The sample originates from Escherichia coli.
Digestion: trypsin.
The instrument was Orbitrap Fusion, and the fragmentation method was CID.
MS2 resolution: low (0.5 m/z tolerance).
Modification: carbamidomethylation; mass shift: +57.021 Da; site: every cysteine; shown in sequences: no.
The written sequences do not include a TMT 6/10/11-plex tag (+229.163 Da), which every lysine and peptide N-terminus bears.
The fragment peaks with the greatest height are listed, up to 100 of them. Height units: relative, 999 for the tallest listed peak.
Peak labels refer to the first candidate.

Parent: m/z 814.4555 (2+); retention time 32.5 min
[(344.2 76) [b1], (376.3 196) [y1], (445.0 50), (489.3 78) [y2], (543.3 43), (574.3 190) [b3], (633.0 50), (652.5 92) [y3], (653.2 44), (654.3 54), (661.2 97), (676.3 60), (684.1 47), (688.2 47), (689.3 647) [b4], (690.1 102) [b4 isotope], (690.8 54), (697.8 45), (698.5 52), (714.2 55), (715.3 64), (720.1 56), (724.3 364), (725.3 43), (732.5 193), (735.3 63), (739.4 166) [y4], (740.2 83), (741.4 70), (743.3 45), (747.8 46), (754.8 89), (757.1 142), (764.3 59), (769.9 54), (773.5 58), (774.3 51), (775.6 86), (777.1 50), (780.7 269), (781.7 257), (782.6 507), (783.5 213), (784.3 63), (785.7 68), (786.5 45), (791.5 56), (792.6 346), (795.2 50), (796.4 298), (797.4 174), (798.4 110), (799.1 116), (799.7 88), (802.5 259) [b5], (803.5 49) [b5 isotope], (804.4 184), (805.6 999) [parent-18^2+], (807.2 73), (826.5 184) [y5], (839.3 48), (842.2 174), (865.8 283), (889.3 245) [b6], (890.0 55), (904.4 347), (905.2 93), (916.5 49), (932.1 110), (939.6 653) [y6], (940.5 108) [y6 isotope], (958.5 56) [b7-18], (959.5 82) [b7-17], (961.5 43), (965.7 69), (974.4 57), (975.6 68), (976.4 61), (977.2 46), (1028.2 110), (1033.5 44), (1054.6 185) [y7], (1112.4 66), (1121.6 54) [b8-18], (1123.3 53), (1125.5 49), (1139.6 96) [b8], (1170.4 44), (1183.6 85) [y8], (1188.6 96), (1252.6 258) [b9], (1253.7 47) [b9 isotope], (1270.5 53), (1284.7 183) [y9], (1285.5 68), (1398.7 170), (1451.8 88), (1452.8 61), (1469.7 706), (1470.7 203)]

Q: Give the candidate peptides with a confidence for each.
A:
#1 NTEDLSSYLK | 99%